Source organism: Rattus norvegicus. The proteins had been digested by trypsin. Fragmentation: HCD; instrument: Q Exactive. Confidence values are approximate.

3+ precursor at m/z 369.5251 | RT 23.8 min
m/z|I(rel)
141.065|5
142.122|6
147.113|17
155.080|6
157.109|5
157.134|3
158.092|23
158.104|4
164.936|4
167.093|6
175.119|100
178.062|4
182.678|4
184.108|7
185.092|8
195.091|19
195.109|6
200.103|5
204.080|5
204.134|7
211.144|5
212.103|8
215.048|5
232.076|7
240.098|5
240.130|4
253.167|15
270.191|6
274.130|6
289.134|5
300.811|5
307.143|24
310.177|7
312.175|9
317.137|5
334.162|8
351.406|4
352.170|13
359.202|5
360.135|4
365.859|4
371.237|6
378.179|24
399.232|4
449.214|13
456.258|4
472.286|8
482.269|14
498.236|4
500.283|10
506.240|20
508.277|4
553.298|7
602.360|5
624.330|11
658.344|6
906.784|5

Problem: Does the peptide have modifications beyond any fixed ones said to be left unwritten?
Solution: Yes - carbamidomethylation on C9.

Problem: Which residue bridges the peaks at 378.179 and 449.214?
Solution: The separation is 71.035, consistent with alanine (A) at residue mass 71.037.

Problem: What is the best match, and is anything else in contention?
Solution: LRETTGAAC(cam)K (confident)

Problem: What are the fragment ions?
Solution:
- 147.113: y1 +K
- 307.143: y2 +C(cam)
- 378.179: y3 +A
- 449.214: y4 +A
- 506.240: y5 +G
- 270.191: b2 +LR
- 399.232: b3 +E
- 500.283: b4 +T
- 658.344: b6 +TG
- 289.134: y2-H2O
- 253.167: b2-NH3
- 482.269: b4-H2O
- 371.237: a3
- 472.286: a4
- 200.103: GAA internal
- 360.135: GAAC(cam) internal

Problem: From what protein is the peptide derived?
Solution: Glutathione S-transferase kappa 1 (Gstk1, P24473), residues 168 to 177.